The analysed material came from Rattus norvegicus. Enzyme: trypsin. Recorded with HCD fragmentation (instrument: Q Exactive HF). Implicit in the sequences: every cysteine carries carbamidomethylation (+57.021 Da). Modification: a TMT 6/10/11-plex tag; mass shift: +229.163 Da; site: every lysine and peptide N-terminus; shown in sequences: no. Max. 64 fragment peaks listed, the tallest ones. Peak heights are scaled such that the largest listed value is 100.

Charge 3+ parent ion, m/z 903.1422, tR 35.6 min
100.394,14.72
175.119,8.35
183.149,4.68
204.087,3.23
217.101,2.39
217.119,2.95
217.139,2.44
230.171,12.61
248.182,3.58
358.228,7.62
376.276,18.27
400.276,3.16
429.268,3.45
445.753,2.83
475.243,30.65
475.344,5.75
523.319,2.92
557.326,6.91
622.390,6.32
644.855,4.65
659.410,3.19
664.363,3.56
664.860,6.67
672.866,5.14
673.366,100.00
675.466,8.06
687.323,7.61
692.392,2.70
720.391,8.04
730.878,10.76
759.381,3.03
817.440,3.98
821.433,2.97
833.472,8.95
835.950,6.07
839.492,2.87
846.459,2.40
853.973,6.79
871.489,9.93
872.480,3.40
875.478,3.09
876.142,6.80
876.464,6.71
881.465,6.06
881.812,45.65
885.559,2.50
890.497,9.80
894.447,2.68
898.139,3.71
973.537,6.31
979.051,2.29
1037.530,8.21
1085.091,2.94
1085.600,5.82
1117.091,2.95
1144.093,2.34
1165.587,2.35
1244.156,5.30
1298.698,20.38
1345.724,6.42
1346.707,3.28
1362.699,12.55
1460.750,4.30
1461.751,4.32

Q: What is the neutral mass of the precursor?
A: That works out to 2706.405 Da: (m/z − 1.00728) × 3.

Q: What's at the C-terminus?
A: Arginine, symbol R.

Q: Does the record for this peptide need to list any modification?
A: Yes, record oxidation on M7 and deamidation on N10.

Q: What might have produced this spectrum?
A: QAQYLGM[Oxidation]PIN[Deamidated]GPFKPDHYR (high)

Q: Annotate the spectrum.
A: y1 at 175.119; tag ion at 230.171; b1 at 358.228; b2 at 429.268; y3 at 475.243; b3 at 557.326; y8++ at 644.855; int. GPFK at 659.410; y9-H2O++ at 664.363; y9++ at 673.366; y5 at 687.323; a4 at 692.392; b4 at 720.391; y10++ at 730.878; b5 at 833.472; y12++ at 835.950; b6-H2O at 872.480; precursor-CH4SO+++ at 881.812; b6 at 890.497; b7-CH4SO at 973.537; b7 at 1037.530; b16++ at 1117.091; b10-CH4SO at 1298.698; y9 at 1345.724; b10 at 1362.699; y10 at 1460.750; y10 isotope at 1461.751

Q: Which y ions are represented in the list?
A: y1, y3, y5, y8, y9, y10 and y12.

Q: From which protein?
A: Adenosylhomocysteinase (Ahcy, P10760), residues 413 to 431.

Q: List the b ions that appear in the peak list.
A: b1, b2, b3, b4, b5, b6, b7, b10 and b16.

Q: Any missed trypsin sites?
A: No site was missed.